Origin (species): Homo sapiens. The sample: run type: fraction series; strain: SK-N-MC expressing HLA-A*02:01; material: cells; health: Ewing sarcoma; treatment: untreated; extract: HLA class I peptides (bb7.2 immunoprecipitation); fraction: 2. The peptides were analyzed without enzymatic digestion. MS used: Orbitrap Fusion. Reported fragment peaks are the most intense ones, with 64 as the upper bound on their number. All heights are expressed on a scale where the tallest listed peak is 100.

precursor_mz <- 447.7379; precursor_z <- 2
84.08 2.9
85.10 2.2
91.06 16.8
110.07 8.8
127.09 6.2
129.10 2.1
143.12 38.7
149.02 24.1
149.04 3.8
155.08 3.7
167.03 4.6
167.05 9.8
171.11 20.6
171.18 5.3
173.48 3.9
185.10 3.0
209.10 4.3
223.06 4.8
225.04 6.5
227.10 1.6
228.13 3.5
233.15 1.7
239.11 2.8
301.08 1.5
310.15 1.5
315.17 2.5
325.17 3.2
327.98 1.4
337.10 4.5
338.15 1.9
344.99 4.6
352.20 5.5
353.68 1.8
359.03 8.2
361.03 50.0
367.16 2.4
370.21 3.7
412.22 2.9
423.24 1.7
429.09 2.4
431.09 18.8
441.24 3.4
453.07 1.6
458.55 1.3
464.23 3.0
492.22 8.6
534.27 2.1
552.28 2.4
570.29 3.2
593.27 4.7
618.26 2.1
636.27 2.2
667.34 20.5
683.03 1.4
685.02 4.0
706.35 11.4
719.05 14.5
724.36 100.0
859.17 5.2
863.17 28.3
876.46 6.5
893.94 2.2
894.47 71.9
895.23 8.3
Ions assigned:
y2+ +TI: 233.15
y3+ +H: 370.21
y4+ +A: 441.24
y5+ +E: 570.29
y6+ +P: 667.34
y7+ +G: 724.36
y8++ +V: 412.22
b2+ +AV: 171.11
b3+ +G: 228.13
y3-H2O+: 352.20
y4-H2O+: 423.24
y5-H2O+: 552.28
y6-H2O++: 325.17
y7-H2O+: 706.35
y7-H2O++: 353.68
a2+: 143.12
prec+: 894.47
int. AHT: 310.15
int. EAH: 338.15
immonium H: 110.07
Putative IDs: {"AVGPEAHTI": "99%"}
Calculated monoisotopic mass: 893.4607 Da | Bonds covered: 7 of 8 | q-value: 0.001 | Organism: Homo sapiens | Measured neutral mass: 893.461 Da | Order not fixed by the main ion series: T8-I9